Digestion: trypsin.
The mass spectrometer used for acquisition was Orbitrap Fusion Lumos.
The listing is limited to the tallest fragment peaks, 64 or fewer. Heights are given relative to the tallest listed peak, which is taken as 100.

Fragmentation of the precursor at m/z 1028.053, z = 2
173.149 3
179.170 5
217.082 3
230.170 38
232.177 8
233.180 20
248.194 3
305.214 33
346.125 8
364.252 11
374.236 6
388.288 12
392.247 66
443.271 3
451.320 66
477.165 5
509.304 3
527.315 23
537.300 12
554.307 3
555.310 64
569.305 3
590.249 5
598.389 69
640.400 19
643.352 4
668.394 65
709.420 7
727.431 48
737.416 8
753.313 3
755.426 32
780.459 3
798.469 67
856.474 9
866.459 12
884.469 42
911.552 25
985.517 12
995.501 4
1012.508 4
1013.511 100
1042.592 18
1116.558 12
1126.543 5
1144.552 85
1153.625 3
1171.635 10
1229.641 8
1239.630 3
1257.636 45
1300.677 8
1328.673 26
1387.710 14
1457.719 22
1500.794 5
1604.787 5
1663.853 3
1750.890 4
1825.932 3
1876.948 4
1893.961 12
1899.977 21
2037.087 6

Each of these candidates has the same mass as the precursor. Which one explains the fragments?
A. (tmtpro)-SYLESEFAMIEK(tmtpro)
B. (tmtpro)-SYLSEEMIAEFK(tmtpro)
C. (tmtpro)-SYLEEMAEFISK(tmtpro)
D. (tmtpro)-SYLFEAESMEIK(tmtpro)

(tmtpro)-SYLSEEMIAEFK(tmtpro), listed as B.

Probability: 0.99
Peak labels: 451.320 -> y1; 598.389 -> y2; 727.431 -> y3; 798.469 -> y4; 911.552 -> y5; 1042.592 -> y6; 1171.635 -> y7; 1300.677 -> y8; 1387.710 -> y9; 1500.794 -> y10; 1663.853 -> y11; 392.247 -> b1; 555.310 -> b2; 668.394 -> b3; 755.426 -> b4; 884.469 -> b5; 1013.511 -> b6; 1144.552 -> b7; 1257.636 -> b8; 1328.673 -> b9; 1457.719 -> b10; 1604.787 -> b11; 709.420 -> y3-H2O; 780.459 -> y4-H2O; 1153.625 -> y7-H2O; 537.300 -> b2-H2O; 737.416 -> b4-H2O; 866.459 -> b5-H2O; 995.501 -> b6-H2O; 1126.543 -> b7-H2O; 1239.630 -> b8-H2O; 364.252 -> a1; 527.315 -> a2; 640.400 -> a3; 856.474 -> a5; 985.517 -> a6; 1116.558 -> a7; 1229.641 -> a8; 217.082 -> int SE; 346.125 -> int SEE; 477.165 -> int SEEM; 305.214 -> whole tag